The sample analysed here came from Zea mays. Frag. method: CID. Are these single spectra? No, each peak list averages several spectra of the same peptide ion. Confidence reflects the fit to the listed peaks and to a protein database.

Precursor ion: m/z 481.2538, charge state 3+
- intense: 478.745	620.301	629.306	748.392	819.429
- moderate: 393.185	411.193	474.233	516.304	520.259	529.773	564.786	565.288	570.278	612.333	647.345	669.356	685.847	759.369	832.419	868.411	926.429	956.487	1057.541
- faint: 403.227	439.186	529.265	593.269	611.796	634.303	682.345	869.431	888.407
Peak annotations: {"403.227": "y3", "516.304": "y4", "647.345": "y5", "748.392": "y6", "819.429": "y7", "956.487": "y8", "478.745": "y8^2+", "1057.541": "y9", "529.265": "y9^2+", "564.786": "y10^2+", "629.306": "y11^2+", "685.847": "y12^2+", "926.429": "b9", "520.259": "b10^2+", "634.303": "b12^2+", "620.301": "y11-H2O^2+", "411.193": "int. THAT", "439.186": "int. EATH", "565.288": "y10^2+ isotope"}
Call: ALEATHATMLLDR [0.99]
Mods: none | Chemical formula: C61H104N18O20S | Calculated monoisotopic mass: 1440.7395 Da | Order taken from the database: L11-D12